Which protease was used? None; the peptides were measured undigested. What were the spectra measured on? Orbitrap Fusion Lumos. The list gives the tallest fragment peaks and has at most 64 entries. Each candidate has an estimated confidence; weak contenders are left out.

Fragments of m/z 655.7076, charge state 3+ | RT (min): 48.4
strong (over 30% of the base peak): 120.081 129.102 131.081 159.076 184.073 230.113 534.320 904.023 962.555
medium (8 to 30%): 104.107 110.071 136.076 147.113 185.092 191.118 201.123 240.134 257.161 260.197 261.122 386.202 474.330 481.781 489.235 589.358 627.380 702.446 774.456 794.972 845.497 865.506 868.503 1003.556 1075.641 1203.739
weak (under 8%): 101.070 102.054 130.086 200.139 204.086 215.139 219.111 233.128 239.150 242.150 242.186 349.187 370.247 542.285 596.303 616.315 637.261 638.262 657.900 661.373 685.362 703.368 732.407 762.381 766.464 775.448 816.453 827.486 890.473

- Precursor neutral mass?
  The neutral mass is 1964.101 Da, from (m/z − 1.00728) × 3.

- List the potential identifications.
  SAAFGSLQKLPYIDTLLK
ID confidence: 0.99

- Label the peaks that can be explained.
  101.070 imm Q
120.081 imm F
129.102 y1-H2O
130.086 y1-NH3
131.081 a2
136.076 imm Y
147.113 y1
159.076 b2
191.118 int. AF-CO
201.123 int. SL
215.139 int. TL
219.111 int. AF
230.113 b3
233.128 int. PY-CO
242.150 int. LQ
242.186 y2-H2O
257.161 int. QK
260.197 y2
261.122 int. PY
370.247 int. LQK
386.202 int. GSLQ
474.330 y4
481.781 y8^2
489.235 int. PYID
589.358 y5
616.315 b7-H2O
702.446 y6
703.368 int. PYIDTL
762.381 b8
766.464 y13^2
794.972 y14^2
865.506 y7
868.503 y15^2
890.473 b9
904.023 y16^2
962.555 y8
1003.556 b10
1075.641 y9
1203.739 y10

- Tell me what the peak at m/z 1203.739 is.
  The identity of the m/z 1203.739 peak is y10: the last 10 residues (KLPYIDTLLK), charge 1+.